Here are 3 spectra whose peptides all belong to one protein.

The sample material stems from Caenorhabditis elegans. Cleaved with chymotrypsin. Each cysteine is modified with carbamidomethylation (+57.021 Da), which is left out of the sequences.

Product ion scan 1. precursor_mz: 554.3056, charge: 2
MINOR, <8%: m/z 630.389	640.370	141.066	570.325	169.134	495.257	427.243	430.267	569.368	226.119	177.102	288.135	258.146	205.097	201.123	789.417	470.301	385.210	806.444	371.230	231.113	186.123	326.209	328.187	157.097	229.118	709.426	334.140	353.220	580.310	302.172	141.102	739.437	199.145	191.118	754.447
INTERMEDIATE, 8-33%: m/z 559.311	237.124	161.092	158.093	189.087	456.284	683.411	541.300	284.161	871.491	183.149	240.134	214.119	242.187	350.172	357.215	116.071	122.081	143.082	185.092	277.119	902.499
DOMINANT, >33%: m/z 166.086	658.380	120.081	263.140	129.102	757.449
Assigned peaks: 120.081: F immonium; 161.092: a2; 166.086: y1; 186.123: internal VN-CO; 189.087: b2; 199.145: internal VV; 201.123: internal EV-CO; 214.119: internal VN; 229.118: internal EV; 237.124: y2; 240.134: internal KE-H2O; 242.187: internal LK; 258.146: internal KE; 284.161: b3-H2O; 302.172: b3; 328.187: internal EVV; 334.140: y3-NH3; 353.220: internal LKE-H2O; 357.215: internal KEV; 371.230: internal LKE; 427.243: b8-H2O²⁺; 430.267: b4; 456.284: internal KEVV; 470.301: internal LKEV; 541.300: b5-H2O; 559.311: b5; 640.370: b6-H2O; 658.380: b6; 739.437: b7-H2O; 757.449: b7; 789.417: y7-NH3; 806.444: y7; 871.491: b8; 902.499: y8-NH3
Candidate sequences:
  STLKEVVNAF - 0.99

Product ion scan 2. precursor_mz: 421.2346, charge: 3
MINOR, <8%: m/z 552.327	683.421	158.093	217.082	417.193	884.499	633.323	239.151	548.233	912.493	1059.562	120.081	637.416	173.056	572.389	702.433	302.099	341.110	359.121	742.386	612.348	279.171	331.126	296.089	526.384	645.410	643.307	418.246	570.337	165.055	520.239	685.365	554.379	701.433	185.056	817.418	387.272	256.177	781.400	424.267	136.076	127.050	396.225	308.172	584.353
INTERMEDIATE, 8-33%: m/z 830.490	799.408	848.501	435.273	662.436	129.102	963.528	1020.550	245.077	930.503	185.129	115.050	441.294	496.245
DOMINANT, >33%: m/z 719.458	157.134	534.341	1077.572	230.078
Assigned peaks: 115.050: internal GG; 120.081: F immonium; 157.134: a2; 173.056: internal GD; 185.129: b2; 217.082: internal DE-CO; 230.078: internal GGD; 245.077: internal DE; 256.177: internal VR; 279.171: y2; 302.099: internal GDE; 359.121: internal GGDE; 418.246: y3-NH3; 435.273: y3; 441.294: internal GKVR; 534.341: y4; 645.410: y5-NH3; 662.436: y5; 702.433: y6-NH3; 719.458: y6; 830.490: y7-H2O; 848.501: y7; 963.528: y8; 1020.550: y9; 1059.562: y10-H2O; 1077.572: y10
Candidate sequences:
  AIGGDEGKVRIF - 0.99

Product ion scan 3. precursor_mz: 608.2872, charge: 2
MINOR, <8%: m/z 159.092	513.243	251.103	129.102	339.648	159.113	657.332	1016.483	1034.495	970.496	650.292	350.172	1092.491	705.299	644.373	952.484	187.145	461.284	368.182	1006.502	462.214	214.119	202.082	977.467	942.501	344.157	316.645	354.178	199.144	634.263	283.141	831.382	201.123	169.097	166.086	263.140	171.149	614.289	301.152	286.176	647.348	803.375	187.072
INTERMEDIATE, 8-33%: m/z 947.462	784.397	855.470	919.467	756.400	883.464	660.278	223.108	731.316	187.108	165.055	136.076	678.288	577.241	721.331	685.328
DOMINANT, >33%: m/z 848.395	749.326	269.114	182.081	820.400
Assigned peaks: 136.076: Y immonium; 159.113: internal VS-CO; 169.097: internal VS-H2O; 171.149: internal VV-CO; 182.081: y1; 187.108: internal VS; 199.144: internal VV; 251.103: y2-H2O; 269.114: y2; 286.176: internal VVS; 339.648: b6²⁺; 350.172: y3-H2O; 368.182: y3; 462.214: b4; 513.243: b5-CH4SO; 577.241: b5; 614.289: b6-CH4SO; 650.292: a6; 660.278: b6-H2O; 678.288: b6; 685.328: b7-CH4SO; 721.331: a7; 731.316: b7-H2O; 749.326: b7; 784.397: b8-CH4SO; 820.400: a8; 848.395: b8; 883.464: b9-CH4SO; 919.467: a9; 947.462: b9; 970.496: b10-CH4SO; 1006.502: a10; 1016.483: b10-H2O; 1034.495: b10
Candidate sequences:
  RSAM(ox)DTAVVSY - 0.99

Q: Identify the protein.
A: U3 small nucleolar RNA-associated protein 15 homolog (CELE_Y23H5B.5, Q9N477).

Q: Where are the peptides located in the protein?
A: AIGGDEGKVRIF (98-109), RSAMDTAVVSY (405-415), STLKEVVNAF (455-464).

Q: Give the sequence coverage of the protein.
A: Residue count: 33 covered of 561 total (6%).